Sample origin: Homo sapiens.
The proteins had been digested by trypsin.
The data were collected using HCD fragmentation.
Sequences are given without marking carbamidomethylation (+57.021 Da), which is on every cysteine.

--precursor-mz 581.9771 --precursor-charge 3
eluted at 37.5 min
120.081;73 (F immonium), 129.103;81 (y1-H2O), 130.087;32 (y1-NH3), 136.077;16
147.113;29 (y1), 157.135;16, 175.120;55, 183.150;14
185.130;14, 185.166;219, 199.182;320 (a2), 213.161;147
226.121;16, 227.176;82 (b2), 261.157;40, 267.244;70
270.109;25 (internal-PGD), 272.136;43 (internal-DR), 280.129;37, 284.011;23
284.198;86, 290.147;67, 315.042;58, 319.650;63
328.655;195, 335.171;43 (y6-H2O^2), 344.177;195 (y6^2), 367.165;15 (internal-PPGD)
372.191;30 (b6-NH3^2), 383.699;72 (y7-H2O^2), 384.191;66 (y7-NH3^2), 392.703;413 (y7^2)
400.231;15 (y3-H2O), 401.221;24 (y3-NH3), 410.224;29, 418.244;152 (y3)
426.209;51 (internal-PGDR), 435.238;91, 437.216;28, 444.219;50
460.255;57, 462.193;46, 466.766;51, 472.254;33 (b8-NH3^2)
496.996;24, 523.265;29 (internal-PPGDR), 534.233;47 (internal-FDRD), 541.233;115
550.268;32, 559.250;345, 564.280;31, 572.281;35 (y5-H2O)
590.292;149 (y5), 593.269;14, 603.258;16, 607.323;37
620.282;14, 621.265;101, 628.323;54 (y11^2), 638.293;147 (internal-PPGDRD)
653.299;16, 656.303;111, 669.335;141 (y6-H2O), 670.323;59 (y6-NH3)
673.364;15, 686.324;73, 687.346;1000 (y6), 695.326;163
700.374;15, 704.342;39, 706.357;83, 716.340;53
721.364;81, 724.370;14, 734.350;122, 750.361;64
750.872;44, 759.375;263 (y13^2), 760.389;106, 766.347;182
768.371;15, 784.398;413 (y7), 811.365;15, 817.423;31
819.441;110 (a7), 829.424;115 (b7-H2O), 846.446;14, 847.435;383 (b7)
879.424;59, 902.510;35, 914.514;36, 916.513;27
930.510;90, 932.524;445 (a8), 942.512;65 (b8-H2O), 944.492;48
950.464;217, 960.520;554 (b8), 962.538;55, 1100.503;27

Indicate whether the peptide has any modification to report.
No.

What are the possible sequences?
LIFDRDSLPPGDRDK 99%

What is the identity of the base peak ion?
m/z 687.346, ion y6, the last 6 residues (PGDRDK), charge 1+.

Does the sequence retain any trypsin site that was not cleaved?
2, C-terminal to R5 and R13.

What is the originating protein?
Stabilizer of axonemal microtubules 5 (SAXO5, Q8NA69), residues 150 to 164.